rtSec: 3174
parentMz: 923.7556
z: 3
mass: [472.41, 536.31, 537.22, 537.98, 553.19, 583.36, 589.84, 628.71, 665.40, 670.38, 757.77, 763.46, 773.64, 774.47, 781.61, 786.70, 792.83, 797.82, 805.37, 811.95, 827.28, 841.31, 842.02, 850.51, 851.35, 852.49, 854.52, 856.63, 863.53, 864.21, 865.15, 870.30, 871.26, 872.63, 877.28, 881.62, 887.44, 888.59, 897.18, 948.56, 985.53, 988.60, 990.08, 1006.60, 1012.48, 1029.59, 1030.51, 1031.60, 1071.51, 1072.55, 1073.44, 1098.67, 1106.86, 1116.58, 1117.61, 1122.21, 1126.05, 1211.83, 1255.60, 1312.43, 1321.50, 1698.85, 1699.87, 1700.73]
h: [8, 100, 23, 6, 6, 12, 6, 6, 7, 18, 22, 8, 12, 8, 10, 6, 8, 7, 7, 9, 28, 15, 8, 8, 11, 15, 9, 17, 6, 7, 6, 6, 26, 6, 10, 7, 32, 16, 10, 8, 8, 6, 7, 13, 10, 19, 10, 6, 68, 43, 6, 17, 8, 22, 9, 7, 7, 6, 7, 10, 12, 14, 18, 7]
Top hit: [Acetyl]-M[Oxidation]NHIVQTFSPVNSGQPPNY[Phospho]EMLK
Match probability: 90%
Not ruled out: none close
Elemental formula: C118H182N31O40PS2
Calculated monoisotopic mass: 2768.2339 Da
Intensity explained: 49%
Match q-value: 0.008
Taxon: Homo sapiens
Residues the ladder does not order: M1-F8, P10-S13, G14-Q15, Y19-M21
Fragment matches:
536.31  b4-H2O or y8 2+
757.77  b13 2+
763.46  y5
827.28  y14 2+
854.52  a7
871.26  y15 2+
877.28  y6
1012.48  b8-NH3
1029.59  b8
1030.51  b8 M+1
1071.51  y8
1072.55  y8 M+1
1116.58  b9
1117.61  b9 M+1
1255.60  b21 2+
1312.43  b22 2+
1698.85  b15
1699.87  b15 M+1

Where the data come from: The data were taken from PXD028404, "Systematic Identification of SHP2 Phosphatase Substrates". The analysed material came from Homo sapiens. Recorded for this sample: strain: HEK293 SHP2 knockout; material: cells; genotype: wild-type SHP2; treatment: EGF; extract: global, PT66 phosphotyrosine antibody and PolyMAC enrichment. Digest: trypsin. Instrument: LTQ Orbitrap Velos (fragmentation by CID). MS2 resolution: low (0.5 m/z tolerance).